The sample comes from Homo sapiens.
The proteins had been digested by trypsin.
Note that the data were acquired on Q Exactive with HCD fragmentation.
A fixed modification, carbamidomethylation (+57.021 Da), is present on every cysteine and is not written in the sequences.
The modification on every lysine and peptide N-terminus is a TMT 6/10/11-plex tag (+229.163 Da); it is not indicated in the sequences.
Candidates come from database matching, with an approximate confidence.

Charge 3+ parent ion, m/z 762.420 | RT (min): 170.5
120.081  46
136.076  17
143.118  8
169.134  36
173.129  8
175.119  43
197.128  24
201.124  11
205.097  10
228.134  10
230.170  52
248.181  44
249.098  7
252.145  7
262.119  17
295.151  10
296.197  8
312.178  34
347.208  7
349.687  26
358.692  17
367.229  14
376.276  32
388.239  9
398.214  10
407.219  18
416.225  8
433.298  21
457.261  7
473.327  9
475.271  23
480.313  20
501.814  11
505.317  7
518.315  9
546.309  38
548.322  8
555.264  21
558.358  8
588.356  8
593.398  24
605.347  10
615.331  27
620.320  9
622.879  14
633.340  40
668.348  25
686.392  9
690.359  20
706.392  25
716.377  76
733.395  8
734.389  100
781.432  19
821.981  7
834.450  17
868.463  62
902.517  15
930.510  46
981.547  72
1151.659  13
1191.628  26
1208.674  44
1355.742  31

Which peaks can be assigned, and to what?
immonium F (120.081) | int. PV-CO (169.134) | int. LS-CO (173.129) | y1 (175.119) | int. PV (197.128) | int. LS (201.124) | int. FG (205.097) | int. IN (228.134) | intact tag (230.170) | int. FGG (262.119) | y2-NH3 (295.151) | y2 (312.178) | b2 (388.239) | b3-H2O (457.261) | b3 (475.271) | a4 (518.315) | b4 (546.309) | y4 (555.264) | a5 (605.347) | b5-H2O (615.331) | b5 (633.340) | y5 (668.348) | a6 (706.392) | b6-H2O (716.377) | b6 (734.389) | y6 (781.432) | y7 (868.463) | a8 (902.517) | b8 (930.510) | y8 (981.547) | y10 (1151.659) | b11 (1191.628) | y11 (1208.674) | y12 (1355.742)

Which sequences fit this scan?
GTSASTPVFGGILSLINEHR
Estimated confidence: 0.99
Not ruled out: none

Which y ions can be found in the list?
y1, y2, y4, y5, y6, y7, y8, y10, y11 and y12.

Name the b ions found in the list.
b2, b3, b4, b5, b6, b8 and b11.

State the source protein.
Tripeptidyl-peptidase 1 (TPP1, O14773), residues 473 to 492.